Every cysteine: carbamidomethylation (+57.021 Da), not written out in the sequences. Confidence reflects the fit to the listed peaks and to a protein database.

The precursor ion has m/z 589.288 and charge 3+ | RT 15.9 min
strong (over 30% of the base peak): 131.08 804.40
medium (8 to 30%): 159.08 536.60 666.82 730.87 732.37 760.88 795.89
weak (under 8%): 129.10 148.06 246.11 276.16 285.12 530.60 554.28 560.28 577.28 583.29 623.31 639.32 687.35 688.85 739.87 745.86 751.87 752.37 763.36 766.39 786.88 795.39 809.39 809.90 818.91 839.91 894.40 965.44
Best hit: SASGSVGRVAMSREDKE
Estimated confidence: 99%
Alternatives: n/a
Formula: C69H120N24O28S | Theoretical neutral mass: 1764.8425 Da | Explained intensity: 88% | Bond coverage: 11 of 16 | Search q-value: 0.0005 | From protein: Multiple myeloma tumor-associated protein 2 (MMTAG2, Q9BU76) | Cleavage: one end was not made by the enzyme | Order taken from the database: G7-V9, S12-D15
What each peak is:
y15(2+) 804.40
a2 131.08
y14(2+) 760.88
b2 159.08
y15(3+) 536.60
y15-17(2+) 795.89
y13(2+) 732.37
p-18(3+) 583.29
y16(2+) 839.91
y15-18(2+) 795.39
y12(2+) 688.85
b16(2+) 809.90
y11(2+) 639.32
y16(3+) 560.28
y1 148.06
b15(2+) 745.86
b3 246.11
y14-17(2+) 752.37
y7 894.40
y14-18(2+) 751.87
y2 276.16
y8 965.44
b4-18 285.12
y6 763.36

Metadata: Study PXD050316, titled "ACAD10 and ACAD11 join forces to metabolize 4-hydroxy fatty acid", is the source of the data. The sample under study is from Homo sapiens. Recorded for this sample: material: cell lysate affinity pull-down; extract: anti-HA pull-down. Protein cleavage by Glu-C. Instrument: Orbitrap Fusion Lumos (fragmentation by HCD).